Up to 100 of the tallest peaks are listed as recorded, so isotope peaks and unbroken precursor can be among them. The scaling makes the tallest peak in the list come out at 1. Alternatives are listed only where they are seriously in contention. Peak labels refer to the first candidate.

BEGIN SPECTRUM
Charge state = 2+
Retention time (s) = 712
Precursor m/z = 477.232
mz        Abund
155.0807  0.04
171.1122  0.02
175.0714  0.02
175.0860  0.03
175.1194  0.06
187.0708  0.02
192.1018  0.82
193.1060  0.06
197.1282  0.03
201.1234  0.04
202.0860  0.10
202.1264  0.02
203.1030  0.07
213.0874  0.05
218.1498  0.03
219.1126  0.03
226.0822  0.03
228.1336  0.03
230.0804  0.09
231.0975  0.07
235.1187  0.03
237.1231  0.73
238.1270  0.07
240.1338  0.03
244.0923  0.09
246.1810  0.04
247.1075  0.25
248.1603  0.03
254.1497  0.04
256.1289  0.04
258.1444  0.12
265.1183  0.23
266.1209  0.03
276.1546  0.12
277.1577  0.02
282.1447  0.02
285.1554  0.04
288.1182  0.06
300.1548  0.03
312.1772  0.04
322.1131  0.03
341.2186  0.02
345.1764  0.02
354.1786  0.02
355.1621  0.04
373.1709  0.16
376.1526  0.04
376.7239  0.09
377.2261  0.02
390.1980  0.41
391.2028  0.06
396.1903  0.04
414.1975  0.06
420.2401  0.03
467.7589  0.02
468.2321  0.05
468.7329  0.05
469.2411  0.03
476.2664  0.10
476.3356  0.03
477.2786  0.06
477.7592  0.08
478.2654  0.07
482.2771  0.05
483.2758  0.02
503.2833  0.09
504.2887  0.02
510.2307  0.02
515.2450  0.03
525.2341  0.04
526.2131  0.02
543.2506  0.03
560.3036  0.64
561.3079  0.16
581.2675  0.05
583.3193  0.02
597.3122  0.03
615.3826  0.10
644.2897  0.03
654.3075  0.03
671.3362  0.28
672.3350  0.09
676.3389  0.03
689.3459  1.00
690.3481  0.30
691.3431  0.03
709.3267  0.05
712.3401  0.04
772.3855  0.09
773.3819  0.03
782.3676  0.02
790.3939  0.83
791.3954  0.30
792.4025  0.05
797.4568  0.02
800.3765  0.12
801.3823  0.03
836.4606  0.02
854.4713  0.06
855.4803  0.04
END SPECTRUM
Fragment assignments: 276.1546 is y(2)+ +EK | 390.1980 is y(3)+ +N | 503.2833 is y(4)+ +I | 560.3036 is y(5)+ +G | 689.3459 is y(6)+ +E | 345.1764 is y(6)++ | 790.3939 is y(7)+ +T | 265.1183 is b(2)+ +YT | 258.1444 is y(2)-H2O+ | 373.1709 is y(3)-NH3+ | 671.3362 is y(6)-H2O+ | 772.3855 is y(7)-H2O+ | 247.1075 is b(2)-H2O+ | 376.1526 is b(3)-H2O+ | 237.1231 is a(2)+ | 171.1122 is internal GI | 187.0708 is internal EG | 203.1030 is internal TE-CO | 213.0874 is internal TE-H2O | 226.0822 is internal NE-H2O | 228.1336 is internal IN | 231.0975 is internal TE | 244.0923 is internal NE | 282.1447 is internal EGI-H2O | 285.1554 is internal GIN | 288.1182 is internal TEG | 300.1548 is internal EGI | 414.1975 is internal EGIN | 238.1270 is a(2)+ 13C | 266.1209 is b(2)+ 13C | 277.1577 is y(2)+ 13C | 391.2028 is y(3)+ 13C | 504.2887 is y(4)+ 13C | 561.3079 is y(5)+ 13C | 672.3350 is y(6)-H2O+ 13C | 690.3481 is y(6)+ 13C | 773.3819 is y(7)-H2O+ 13C | 791.3954 is y(7)+ 13C | 792.4025 is y(7)+ 13C2
Sequence: YTEGINEK [very strong, 99%]
Elemental formula: C41H64N10O16
Calculated mass: 952.4502 Da
Explained intensity: 67%
Bond coverage: 6 of 7
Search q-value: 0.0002
Measured neutral mass: 952.449 Da
Another precursor seems to contribute: DSHGIAQVK, charge 2, m/z 477.75; its peaks: 246.1810 is y(2)+ | 510.2307 is b(5)+ | 581.2675 is b(6)+ | 615.3826 is y(6)+ | 709.3267 is b(7)+

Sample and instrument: Species sampled: Nicotiana benthamiana. Conditions of this sample: material: leaf; treatment: biotin labelling; time: 2 h; extract: streptavidin enrichment of biotinylated proteins. Peptides were produced with trypsin as the protease. Mass spectrometer: Q Exactive. Fragmentation method: HCD.